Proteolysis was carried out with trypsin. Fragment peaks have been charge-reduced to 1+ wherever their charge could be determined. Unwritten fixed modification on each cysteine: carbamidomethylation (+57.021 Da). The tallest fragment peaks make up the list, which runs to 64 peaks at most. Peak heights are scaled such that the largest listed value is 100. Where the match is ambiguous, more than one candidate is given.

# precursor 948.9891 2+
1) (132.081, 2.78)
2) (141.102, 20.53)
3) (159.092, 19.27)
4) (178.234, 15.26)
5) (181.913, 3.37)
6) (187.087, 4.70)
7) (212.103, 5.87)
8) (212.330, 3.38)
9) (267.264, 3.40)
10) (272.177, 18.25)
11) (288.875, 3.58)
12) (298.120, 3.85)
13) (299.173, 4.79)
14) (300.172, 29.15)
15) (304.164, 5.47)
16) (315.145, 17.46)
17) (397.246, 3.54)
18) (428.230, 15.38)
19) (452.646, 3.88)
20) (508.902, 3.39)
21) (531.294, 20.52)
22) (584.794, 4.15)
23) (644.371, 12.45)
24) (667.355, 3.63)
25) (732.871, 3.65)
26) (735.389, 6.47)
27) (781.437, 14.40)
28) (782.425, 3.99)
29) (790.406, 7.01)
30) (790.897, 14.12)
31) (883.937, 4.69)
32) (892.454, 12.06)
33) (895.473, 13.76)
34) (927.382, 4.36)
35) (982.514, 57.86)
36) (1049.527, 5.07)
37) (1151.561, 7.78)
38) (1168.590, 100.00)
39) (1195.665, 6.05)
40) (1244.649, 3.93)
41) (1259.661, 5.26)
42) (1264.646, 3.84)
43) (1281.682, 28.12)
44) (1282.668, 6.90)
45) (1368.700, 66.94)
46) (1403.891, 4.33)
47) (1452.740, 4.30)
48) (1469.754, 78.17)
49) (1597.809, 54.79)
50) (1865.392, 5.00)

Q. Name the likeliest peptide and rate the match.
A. IWQTSLWSNHIQVER, 99%

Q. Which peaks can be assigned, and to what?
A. 159.092 = Imm-W, 272.177 = a(2), 300.172 = b(2), 304.164 = y(2), 315.145 = int(WQ), 428.230 = b(3), 531.294 = y(4), 584.794 = y(9)++, 644.371 = y(5), 735.389 = y(12)++, 781.437 = y(6), 790.406 = y(13)-H2O++, 790.897 = y(13)-NH3++, 883.937 = y(14)-NH3++, 892.454 = y(14)++, 895.473 = y(7), 982.514 = y(8), 1151.561 = y(9)-NH3, 1168.590 = y(9), 1264.646 = y(10)-NH3, 1281.682 = y(10), 1368.700 = y(11), 1452.740 = y(12)-NH3, 1469.754 = y(12), 1597.809 = y(13)